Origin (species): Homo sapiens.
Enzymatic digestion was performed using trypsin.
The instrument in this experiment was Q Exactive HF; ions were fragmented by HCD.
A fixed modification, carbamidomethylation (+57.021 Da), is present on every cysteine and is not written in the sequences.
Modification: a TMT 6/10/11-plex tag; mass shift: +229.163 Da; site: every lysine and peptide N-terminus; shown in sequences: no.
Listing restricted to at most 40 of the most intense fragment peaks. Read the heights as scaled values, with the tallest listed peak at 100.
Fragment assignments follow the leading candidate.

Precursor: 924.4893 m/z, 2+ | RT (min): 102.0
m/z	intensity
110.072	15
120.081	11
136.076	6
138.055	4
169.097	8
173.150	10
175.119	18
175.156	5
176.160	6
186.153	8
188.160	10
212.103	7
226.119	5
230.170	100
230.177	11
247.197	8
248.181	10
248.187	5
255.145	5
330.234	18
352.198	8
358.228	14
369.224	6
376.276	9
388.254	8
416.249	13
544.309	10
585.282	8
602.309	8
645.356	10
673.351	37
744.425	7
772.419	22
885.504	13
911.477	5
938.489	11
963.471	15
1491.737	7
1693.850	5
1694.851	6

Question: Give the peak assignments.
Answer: 175.119 is y(1) | 602.309 is y(5) | 963.471 is y(8) | 416.249 is b(1) | 544.309 is b(2) | 673.351 is b(3) | 772.419 is b(4) | 885.504 is b(5) | 585.282 is y(5)-NH3 | 388.254 is a(1) | 645.356 is a(3) | 744.425 is a(4) | 136.076 is Imm-Y | 230.170 is intact tag

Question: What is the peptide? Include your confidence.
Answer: WQEVIPYTPAMQR (99%)

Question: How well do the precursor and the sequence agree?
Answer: The error is +2.0 ppm, given a calculated m/z of 924.4874.

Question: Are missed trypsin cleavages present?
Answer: No missed sites.